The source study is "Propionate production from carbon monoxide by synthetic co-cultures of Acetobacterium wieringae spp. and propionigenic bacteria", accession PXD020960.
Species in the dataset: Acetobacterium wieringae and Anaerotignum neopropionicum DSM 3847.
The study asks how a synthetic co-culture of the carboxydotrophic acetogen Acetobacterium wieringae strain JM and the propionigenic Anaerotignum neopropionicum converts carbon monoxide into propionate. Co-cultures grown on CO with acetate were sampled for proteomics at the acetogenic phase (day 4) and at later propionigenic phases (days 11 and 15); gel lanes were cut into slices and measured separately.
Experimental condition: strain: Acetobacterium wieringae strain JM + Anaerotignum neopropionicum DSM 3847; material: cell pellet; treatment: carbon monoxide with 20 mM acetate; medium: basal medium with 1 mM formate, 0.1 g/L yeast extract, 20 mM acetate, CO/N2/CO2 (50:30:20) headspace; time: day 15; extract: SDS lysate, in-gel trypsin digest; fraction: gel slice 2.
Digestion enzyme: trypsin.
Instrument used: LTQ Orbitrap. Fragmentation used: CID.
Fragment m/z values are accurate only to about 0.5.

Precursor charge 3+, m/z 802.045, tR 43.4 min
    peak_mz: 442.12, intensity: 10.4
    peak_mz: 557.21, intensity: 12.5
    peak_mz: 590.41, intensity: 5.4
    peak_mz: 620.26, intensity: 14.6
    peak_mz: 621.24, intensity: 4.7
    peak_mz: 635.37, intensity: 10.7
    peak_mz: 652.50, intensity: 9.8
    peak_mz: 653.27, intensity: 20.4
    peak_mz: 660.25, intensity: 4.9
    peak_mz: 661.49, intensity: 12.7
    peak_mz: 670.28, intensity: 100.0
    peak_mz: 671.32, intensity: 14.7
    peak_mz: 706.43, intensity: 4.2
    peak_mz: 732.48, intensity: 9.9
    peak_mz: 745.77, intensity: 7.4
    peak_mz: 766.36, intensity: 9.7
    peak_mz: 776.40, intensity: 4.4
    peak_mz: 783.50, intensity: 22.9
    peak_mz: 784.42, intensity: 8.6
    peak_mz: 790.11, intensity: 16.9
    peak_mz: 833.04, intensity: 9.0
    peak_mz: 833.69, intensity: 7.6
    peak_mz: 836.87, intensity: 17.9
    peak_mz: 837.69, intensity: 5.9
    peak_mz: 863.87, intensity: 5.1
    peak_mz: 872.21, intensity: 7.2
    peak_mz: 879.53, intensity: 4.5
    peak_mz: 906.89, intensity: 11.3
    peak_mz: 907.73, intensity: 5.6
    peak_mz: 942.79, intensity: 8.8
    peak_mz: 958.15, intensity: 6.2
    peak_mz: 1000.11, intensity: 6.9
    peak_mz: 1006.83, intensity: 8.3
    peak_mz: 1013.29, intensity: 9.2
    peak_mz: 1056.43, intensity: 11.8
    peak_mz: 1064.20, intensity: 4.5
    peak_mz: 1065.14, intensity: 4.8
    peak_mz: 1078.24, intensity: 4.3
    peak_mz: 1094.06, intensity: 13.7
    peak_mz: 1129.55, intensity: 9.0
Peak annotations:
  590.41 y6
  635.37 b11^2+
  661.49 y7
  706.43 b13^2+
  732.48 y8
  833.04 y17-18^2+
  836.87 b15^2+
  879.53 y9
  1000.11 b19-18^2+
  1013.29 b8 or y20^2+
  1056.43 b20-18^2+
  1078.24 y21-18^2+
  1094.06 b21^2+
  1129.55 b22^2+
Candidates, best first:
  AC(+57.02)FLDDYQGQAAANFAATTLGAK (fairly high)
Modifications: carbamidomethylation on C2
Formula: C105H158N28O35S
Calculated mass: 2403.1165 Da
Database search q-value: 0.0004
Precursor neutral mass: 2403.113 Da